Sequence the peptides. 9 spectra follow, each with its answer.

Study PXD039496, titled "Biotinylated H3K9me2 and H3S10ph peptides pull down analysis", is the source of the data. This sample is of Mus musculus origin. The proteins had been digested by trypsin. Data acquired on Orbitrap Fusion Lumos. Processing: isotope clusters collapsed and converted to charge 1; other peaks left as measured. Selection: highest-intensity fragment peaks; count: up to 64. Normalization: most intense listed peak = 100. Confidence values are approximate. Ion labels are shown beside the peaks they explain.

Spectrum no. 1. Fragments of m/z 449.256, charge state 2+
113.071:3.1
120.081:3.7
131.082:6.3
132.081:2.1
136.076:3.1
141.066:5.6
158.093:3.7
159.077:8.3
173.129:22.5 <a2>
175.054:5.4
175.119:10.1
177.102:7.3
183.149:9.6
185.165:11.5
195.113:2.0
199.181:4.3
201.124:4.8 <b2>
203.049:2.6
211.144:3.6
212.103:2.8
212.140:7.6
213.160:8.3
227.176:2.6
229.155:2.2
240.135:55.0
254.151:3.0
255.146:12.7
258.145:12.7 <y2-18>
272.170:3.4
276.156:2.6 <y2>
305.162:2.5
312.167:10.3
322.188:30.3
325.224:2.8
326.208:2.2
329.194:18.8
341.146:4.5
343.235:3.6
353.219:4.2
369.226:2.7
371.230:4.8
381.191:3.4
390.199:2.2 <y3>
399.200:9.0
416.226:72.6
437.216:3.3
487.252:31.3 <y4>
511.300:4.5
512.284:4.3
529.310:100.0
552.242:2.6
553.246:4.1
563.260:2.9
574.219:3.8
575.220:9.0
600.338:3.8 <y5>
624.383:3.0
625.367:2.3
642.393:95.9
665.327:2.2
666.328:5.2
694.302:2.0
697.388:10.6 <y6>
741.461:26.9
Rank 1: SLPLPNEK
Confidence in the match: 90%
Lower-ranked matches: none in contention
Chemical formula: C40H68N10O13

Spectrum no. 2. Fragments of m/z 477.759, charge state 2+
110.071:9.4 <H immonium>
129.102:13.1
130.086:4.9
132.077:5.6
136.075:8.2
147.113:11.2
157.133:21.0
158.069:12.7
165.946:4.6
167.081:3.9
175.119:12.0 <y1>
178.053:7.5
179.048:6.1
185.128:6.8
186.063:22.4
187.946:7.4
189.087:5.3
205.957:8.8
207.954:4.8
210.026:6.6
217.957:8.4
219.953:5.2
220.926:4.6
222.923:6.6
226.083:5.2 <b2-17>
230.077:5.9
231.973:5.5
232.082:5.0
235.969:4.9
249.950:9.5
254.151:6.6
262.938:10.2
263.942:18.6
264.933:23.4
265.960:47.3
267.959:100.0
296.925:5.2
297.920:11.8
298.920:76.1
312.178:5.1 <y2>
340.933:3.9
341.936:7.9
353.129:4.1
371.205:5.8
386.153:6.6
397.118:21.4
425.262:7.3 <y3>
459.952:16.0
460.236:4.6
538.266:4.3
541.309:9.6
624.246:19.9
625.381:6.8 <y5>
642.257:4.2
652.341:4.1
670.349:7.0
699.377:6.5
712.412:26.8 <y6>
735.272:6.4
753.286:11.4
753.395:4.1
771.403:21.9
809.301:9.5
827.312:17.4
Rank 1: NQSSLLHR
Confidence in the match: 90%
Lower-ranked matches: none in contention
Chemical formula: C39H67N15O13

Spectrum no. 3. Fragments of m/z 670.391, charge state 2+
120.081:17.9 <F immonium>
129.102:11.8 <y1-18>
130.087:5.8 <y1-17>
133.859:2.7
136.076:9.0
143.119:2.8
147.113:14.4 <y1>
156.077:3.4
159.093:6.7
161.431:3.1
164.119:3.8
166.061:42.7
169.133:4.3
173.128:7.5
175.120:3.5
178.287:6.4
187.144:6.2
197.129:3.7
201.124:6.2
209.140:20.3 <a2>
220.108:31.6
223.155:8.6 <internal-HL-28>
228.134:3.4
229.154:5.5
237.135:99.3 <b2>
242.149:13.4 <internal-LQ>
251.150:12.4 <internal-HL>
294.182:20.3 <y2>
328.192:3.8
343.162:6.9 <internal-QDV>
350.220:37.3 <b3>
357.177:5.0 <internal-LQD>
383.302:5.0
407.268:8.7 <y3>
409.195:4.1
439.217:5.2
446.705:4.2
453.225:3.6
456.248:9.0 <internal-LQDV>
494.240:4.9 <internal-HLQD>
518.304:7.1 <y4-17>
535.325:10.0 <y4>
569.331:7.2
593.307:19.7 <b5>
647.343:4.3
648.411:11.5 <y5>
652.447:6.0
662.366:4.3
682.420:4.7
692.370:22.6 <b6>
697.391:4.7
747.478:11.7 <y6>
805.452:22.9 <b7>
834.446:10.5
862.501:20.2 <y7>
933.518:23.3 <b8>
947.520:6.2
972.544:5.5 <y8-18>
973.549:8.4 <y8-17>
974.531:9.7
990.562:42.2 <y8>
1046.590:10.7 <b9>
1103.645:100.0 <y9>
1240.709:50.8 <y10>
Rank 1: VHLQDVLQLFK
Confidence in the match: 99%
Lower-ranked matches: none in contention
Chemical formula: C63H102N16O16

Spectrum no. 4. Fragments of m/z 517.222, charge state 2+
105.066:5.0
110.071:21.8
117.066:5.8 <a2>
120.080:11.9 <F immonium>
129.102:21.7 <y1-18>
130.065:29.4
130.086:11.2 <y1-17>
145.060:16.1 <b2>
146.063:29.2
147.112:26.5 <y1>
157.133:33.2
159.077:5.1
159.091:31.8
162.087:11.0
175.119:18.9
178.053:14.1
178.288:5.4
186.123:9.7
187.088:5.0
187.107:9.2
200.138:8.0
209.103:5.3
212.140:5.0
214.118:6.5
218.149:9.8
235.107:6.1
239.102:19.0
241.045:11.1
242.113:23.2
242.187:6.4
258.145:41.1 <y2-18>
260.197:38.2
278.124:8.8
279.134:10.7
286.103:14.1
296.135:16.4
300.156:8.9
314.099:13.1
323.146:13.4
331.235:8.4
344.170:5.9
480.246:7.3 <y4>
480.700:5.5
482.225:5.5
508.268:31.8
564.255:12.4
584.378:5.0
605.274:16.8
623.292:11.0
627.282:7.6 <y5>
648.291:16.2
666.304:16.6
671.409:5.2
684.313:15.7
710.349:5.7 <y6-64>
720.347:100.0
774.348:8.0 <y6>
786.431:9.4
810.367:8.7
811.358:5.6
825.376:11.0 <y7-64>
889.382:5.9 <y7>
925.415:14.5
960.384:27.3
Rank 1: GSDFM[+15.9949]FGEK
Confidence in the match: 90%
Lower-ranked matches: none in contention
Chemical formula: C45H64N10O16S

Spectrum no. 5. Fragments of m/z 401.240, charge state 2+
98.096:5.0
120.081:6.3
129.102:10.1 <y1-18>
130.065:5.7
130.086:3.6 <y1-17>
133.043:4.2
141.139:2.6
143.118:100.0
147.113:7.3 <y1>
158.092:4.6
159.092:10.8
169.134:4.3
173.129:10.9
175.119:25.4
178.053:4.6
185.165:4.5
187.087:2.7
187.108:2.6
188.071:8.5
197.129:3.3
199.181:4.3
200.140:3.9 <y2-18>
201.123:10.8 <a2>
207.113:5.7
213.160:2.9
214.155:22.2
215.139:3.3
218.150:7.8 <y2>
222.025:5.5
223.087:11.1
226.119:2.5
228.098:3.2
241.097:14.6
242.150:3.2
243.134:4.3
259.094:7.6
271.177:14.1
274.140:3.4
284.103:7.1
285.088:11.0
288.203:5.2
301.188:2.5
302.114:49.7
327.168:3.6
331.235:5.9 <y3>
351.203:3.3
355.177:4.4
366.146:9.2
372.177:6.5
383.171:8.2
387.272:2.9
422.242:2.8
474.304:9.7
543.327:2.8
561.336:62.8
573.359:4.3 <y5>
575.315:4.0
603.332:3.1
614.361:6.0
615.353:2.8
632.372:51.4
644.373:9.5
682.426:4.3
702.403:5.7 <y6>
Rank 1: VEELLAK
Confidence in the match: 90%
Lower-ranked matches: none in contention
Chemical formula: C36H64N8O12

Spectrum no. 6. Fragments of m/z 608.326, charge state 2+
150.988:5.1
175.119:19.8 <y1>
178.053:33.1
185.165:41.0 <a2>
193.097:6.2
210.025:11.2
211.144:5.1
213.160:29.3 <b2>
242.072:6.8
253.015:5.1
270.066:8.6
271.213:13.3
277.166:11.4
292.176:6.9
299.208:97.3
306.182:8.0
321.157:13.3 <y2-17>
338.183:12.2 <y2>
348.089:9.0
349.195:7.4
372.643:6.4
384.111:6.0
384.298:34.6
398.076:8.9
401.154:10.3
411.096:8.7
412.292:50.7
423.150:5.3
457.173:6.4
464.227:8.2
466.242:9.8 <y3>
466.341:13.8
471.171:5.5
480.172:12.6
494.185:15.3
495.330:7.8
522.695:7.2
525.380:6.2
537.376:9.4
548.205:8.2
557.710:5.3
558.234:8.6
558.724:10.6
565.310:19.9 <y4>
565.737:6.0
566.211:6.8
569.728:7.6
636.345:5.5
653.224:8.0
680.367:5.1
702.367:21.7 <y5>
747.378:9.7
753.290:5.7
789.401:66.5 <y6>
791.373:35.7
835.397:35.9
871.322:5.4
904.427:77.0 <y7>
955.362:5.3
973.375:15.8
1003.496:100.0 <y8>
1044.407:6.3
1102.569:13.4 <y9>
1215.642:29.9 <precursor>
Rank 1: LVVDSHVQYR
Confidence in the match: 99%
Lower-ranked matches: none in contention
Chemical formula: C54H86N16O16

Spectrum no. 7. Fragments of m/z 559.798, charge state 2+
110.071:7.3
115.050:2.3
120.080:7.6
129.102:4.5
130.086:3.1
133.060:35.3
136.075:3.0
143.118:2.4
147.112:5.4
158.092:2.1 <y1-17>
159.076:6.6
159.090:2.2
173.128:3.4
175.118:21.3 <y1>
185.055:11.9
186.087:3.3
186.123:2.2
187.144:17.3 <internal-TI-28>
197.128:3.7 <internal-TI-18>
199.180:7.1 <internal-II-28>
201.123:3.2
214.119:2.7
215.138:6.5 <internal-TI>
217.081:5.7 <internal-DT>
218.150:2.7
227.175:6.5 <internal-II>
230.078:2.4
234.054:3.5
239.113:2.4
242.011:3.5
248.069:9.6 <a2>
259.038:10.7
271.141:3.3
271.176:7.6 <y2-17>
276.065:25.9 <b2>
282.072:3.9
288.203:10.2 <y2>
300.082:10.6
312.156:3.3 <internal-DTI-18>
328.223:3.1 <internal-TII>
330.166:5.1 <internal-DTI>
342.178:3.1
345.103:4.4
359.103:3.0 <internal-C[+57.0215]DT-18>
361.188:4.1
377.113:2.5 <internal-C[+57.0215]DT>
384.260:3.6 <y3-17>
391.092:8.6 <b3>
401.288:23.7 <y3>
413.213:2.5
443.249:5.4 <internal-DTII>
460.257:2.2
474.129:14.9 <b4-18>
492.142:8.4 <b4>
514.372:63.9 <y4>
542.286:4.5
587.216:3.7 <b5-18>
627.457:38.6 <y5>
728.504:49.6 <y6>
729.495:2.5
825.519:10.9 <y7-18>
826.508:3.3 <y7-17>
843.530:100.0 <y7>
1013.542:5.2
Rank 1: DC[+57.0215]DTIILIR
Confidence in the match: 99%
Lower-ranked matches: none in contention
Chemical formula: C47H83N13O16S

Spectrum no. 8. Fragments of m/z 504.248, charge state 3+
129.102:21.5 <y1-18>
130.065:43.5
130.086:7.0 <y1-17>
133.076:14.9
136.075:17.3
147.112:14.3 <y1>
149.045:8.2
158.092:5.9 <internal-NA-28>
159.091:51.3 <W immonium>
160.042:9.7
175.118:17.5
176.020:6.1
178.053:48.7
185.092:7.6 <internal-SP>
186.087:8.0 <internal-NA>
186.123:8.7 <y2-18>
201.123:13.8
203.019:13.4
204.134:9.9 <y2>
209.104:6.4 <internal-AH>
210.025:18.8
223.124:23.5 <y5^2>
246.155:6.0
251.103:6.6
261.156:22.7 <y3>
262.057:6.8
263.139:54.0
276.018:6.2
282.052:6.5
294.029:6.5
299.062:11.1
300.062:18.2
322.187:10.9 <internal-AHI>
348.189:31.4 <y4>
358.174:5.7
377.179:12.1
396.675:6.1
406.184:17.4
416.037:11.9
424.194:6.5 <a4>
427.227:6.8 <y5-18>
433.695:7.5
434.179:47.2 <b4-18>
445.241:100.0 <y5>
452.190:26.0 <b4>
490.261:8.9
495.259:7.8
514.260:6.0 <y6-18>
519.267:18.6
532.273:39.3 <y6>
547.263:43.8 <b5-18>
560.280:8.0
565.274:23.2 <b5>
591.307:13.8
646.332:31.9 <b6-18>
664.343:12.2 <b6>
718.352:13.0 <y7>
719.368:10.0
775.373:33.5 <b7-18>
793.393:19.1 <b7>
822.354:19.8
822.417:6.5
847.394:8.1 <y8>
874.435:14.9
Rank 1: ENAHIVEWSPSGGK
Confidence in the match: 99%
Lower-ranked matches: none in contention
Chemical formula: C66H99N19O22

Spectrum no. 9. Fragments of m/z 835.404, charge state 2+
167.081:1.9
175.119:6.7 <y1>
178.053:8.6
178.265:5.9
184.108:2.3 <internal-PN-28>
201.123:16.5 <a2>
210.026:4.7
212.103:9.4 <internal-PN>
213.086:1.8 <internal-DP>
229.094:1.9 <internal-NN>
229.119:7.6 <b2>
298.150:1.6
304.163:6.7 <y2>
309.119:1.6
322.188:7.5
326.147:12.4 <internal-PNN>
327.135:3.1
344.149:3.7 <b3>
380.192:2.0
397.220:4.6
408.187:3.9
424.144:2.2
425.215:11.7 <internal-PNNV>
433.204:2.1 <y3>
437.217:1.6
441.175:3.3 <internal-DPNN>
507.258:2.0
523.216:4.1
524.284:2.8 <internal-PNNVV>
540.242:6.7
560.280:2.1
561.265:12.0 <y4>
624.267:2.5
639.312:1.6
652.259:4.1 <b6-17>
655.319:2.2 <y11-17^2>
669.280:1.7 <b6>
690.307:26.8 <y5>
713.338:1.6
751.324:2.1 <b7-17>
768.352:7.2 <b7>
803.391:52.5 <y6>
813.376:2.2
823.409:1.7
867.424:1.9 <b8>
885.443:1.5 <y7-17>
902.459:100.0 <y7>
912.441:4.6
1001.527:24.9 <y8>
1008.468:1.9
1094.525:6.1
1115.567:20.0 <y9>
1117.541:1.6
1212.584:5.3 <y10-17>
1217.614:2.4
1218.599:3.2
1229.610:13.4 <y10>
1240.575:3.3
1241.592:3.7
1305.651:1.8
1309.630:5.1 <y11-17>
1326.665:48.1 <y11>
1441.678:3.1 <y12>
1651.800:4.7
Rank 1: DLDPNNVVIEQEER
Confidence in the match: 99%
Lower-ranked matches: none in contention
Chemical formula: C69H112N20O28